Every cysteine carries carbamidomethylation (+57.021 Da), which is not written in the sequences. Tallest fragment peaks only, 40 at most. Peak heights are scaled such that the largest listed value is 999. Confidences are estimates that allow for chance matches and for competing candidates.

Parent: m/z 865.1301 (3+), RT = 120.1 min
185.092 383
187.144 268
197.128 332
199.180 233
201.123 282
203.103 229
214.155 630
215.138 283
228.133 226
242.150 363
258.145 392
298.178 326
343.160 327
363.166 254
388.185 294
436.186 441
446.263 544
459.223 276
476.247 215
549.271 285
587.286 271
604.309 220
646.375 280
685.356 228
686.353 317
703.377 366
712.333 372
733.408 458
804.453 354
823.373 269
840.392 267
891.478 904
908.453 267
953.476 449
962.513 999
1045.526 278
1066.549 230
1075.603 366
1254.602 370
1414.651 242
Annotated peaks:
446.263 y_4
646.375 y_6 +SL
733.408 y_7 +S
804.453 y_8 +A
891.478 y_9 +S
962.513 y_10 +A
1075.603 y_11 +L
242.150 b_2 +QI
476.247 b_4 +YA
604.309 b_5 +Q
703.377 b_6 +V
1045.526 b_9 +IND
258.145 y_2-H2O
388.185 b_3-NH3
459.223 b_4-NH3
587.286 b_5-NH3
685.356 b_6-H2O
686.353 b_6-NH3
214.155 a_2
185.092 TT-H2O internal
187.144 LT-CO internal
197.128 LT-H2O internal
201.123 SL internal
203.103 TT internal
215.138 LT internal
228.133 QV internal
343.160 IND internal
363.166 YAQ internal
ID: QIYAQVINDLTGTTLASASSLGLEK, near certain, 99%
Mods: none | Intensity explained: 73% | Cleavages seen: 12 of 24 | Measured neutral mass: 2592.368 Da

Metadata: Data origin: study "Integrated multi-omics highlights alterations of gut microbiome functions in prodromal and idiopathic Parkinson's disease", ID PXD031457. Experimental condition: organism: human gut metagenome; material: feces. Proteolysis was carried out with trypsin. The experiment used Q Exactive HF as its mass spectrometer.